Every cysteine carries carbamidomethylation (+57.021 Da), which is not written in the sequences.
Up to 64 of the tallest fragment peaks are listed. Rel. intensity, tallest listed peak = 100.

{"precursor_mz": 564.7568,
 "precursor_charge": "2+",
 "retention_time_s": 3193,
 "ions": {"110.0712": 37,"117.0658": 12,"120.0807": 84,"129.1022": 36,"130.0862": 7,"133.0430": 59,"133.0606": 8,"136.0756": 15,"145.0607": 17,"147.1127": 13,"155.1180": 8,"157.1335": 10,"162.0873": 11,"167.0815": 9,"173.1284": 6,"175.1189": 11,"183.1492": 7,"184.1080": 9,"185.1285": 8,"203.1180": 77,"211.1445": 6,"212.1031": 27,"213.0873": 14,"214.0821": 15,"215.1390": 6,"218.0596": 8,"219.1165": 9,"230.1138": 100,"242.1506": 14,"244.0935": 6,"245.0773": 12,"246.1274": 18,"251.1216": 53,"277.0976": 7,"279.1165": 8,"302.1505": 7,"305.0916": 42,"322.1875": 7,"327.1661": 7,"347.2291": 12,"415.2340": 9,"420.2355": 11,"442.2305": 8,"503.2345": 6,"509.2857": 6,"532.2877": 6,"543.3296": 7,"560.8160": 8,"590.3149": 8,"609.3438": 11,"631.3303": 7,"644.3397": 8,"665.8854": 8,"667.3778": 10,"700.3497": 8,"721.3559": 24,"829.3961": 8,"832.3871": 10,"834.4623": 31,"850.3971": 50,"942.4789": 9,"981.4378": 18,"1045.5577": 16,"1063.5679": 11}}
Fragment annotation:
y1 147.1127
y3 347.2291
y5 590.3149
y6 721.3559
y7 850.3971
y8 981.4378
b2 279.1165
y1-H2O 129.1022
y1-NH3 130.0862
y7-H2O 832.3871
a2 251.1216
imm. F 120.0807
Best candidate: FMEMNESLK (99%)
Modified residues: none; Theoretical neutral mass: 1127.4991 Da; Matched intensity: 29%; Precursor neutral mass: 1127.499 Da; Residues whose order the peaks leave open: N5-E6, S7-L8

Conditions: The digesting enzyme was trypsin. Fragment spectra were generated by HCD and measured on Orbitrap Exploris 480.